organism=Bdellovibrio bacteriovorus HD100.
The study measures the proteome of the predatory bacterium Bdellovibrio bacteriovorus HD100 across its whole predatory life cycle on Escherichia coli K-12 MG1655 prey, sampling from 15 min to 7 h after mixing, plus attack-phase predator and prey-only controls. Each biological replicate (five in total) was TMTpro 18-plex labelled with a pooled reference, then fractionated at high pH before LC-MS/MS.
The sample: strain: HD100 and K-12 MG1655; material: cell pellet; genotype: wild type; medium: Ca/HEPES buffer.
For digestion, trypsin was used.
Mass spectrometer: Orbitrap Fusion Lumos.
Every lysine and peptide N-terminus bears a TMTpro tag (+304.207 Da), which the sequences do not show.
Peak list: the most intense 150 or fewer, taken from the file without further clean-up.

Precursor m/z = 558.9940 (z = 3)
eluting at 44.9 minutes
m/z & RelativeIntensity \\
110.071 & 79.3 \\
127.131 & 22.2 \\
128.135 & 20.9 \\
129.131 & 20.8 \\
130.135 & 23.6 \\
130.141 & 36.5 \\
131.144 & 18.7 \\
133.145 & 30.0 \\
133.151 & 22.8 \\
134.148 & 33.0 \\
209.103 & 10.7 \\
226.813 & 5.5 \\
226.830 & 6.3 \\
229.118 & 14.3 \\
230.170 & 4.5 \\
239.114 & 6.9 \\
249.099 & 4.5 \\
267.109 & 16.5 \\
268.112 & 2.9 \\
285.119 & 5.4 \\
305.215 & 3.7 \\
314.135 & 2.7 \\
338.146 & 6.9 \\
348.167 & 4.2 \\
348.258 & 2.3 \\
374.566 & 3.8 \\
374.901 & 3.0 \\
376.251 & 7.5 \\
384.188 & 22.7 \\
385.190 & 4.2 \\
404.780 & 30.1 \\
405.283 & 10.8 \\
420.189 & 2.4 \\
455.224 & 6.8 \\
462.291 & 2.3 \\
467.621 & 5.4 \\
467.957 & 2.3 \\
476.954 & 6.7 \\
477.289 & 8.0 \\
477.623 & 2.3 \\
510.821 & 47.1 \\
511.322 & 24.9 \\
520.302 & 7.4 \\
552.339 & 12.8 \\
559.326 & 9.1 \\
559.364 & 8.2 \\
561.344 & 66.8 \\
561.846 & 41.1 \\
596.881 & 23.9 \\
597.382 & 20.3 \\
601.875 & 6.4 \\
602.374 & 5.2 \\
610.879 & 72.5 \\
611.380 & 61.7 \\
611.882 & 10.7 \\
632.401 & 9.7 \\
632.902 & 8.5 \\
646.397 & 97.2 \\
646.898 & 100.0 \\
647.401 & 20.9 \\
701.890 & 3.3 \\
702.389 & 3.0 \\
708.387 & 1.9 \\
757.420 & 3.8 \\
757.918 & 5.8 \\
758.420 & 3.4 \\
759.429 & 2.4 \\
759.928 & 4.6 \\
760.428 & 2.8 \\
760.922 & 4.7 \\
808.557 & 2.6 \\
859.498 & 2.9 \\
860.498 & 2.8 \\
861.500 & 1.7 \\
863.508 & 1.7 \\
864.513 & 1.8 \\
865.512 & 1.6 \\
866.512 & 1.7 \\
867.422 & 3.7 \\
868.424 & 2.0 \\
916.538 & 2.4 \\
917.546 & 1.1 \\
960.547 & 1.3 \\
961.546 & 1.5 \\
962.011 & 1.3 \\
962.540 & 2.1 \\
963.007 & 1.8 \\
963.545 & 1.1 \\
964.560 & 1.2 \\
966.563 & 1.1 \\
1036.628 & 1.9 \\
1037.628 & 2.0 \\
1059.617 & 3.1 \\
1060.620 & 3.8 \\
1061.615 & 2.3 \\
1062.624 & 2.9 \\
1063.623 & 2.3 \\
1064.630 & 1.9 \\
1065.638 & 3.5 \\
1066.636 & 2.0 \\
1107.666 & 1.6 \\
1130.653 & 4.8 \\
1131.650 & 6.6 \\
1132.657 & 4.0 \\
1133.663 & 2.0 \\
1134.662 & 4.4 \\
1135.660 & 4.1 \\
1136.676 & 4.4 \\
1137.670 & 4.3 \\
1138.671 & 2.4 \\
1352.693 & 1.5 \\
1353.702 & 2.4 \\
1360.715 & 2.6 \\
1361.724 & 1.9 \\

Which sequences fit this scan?
AKPDTVAHEV (secure, 99%)

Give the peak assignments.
[(110.071, "imm H"), (127.131, "reporter ion"), (128.135, "reporter ion"), (129.131, "reporter ion"), (130.135, "reporter ion"), (130.141, "reporter ion"), (131.144, "reporter ion"), (133.145, "reporter ion"), (133.151, "reporter ion"), (134.148, "reporter ion"), (209.103, "AH internal"), (229.118, "y2-H2O"), (239.114, "HE-CO internal"), (249.099, "HE-H2O internal"), (267.109, "HE internal"), (268.112, "HE internal M+1"), (305.215, "tag ion"), (314.135, "PDT internal"), (338.146, "AHE internal"), (348.258, "a1"), (376.251, "b1"), (384.188, "y3"), (385.190, "y3 M+1"), (404.780, "b2(2+)"), (405.283, "b2(2+) M+1"), (455.224, "y4"), (510.821, "b4(2+)"), (511.322, "b4(2+) M+1"), (552.339, "b5-H2O(2+)"), (561.344, "b5(2+)"), (561.846, "b5(2+) M+1"), (601.875, "b6-H2O(2+)"), (602.374, "b6-H2O(2+) M+1"), (610.879, "b6(2+)"), (611.380, "b6(2+) M+1"), (611.882, "b6(2+) M+2"), (646.397, "b7(2+)"), (646.898, "b7(2+) M+1"), (647.401, "b7(2+) M+2"), (808.557, "b2"), (867.422, "y8"), (868.424, "y8 M+1")]

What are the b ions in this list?
b1, b2, b4, b5, b6 and b7.

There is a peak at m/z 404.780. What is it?
The ion observed at m/z 404.780 is b2(2+). It represents the first 2 residues (AK), charge 2+.

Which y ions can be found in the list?
y3, y4 and y8.